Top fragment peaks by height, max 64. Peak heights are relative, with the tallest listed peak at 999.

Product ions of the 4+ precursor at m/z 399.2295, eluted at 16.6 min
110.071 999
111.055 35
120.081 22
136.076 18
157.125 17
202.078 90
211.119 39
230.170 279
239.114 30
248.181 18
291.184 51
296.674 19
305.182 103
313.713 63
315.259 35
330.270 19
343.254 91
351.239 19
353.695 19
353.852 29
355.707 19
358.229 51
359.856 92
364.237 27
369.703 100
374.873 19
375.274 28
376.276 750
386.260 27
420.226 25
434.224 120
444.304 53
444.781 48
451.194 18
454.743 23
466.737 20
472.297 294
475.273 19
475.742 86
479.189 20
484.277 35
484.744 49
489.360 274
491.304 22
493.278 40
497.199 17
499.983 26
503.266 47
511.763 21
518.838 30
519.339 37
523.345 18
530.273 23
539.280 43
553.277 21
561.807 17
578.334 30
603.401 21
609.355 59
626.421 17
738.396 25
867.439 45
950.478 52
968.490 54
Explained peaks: 110.071 Imm-H, 211.119 int TH-CO, 230.170 whole tag, 239.114 int TH, 305.182 b3++, 313.713 y3++, 315.259 a1, 343.254 b1, 364.237 y4++, 369.703 b4++, 374.873 y7+++, 376.276 y1, 434.224 b5++, 444.304 a2, 472.297 b2, 475.742 b6-H2O++, 484.277 y6-H2O++, 484.744 b6++, 489.360 y2, 493.278 y6++, 497.199 int HEET, 553.277 b7++, 561.807 y7++, 609.355 b3, 626.421 y3, 738.396 b4, 867.439 b5, 950.478 b6-H2O, 968.490 b6
Proposed peptide: [TMT6plex]-LEHEETHIK[TMT6plex]
Est. probability: 0.99
Formula: C65[13C]8H118N16[15N]2O21; Calculated monoisotopic mass: 1592.8928 Da; Precursor error: -2.4 ppm; Explained intensity: 78%

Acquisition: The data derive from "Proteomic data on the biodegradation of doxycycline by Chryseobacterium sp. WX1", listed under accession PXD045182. Organism: Chryseobacterium sp. P567. Conditions of this sample: strain: WX1; material: cells; time: 24 h; medium: doxycycline degradation medium. The proteins were cleaved with trypsin. Setup: Orbitrap Exploris 480, HCD.